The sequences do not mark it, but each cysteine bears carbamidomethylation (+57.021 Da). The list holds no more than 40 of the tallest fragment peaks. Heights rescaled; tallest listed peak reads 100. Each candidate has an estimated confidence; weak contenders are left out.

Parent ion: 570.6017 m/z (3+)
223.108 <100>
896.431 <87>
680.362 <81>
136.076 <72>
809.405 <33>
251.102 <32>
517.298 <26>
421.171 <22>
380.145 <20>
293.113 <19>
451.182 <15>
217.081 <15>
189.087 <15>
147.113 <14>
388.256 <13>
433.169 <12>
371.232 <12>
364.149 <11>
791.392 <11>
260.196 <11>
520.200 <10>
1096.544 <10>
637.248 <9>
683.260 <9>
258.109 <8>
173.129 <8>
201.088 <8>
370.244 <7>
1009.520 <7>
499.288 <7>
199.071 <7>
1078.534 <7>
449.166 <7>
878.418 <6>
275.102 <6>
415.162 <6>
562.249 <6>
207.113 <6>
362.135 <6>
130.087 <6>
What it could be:
#1 SYEAYSLSEYEQIK (0.99)
Elemental formula: C77H112N16O28
Source protein: Glutamate synthase [NADH] (SMACR_02431, A0A8S8ZNE8)
Residues: 891-904
Precursor neutral mass: 1708.783 Da
Labelled peaks: 147.113: y1, 260.196: y2, 388.256: y3, 517.298: y4, 680.362: y5, 809.405: y6, 896.431: y7, 1009.520: y8, 1096.544: y9, 251.102: b2, 380.145: b3, 451.182: b4, 130.087: y1-NH3, 370.244: y3-H2O, 371.232: y3-NH3, 499.288: y4-H2O, 791.392: y6-H2O, 878.418: y7-H2O, 1078.534: y9-H2O, 362.135: b3-H2O, 433.169: b4-H2O, 223.108: a2, 189.087: internal-SE-CO, 199.071: internal-SE-H2O, 201.088: internal-EA, 217.081: internal-SE, 258.109: internal-EQ, 275.102: internal-YE-H2O, 293.113: internal-YE, 364.149: internal-YEA, 421.171: internal-YEQ, 136.076: Y immonium

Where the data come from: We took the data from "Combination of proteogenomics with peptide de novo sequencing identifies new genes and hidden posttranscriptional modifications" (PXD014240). Sample origin: Sordaria macrospora. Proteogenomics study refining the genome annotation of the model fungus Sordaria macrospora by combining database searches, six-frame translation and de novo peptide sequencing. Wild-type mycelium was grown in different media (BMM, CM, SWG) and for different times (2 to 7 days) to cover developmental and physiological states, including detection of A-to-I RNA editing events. Sample details: strain: R19027 (wild type); genotype: wild type; genome: PRJNA391581; material: mycelium; time: 7 days; medium: BMM liquid medium; method: trypsin digestion, pH 8. Proteolytic enzyme: trypsin.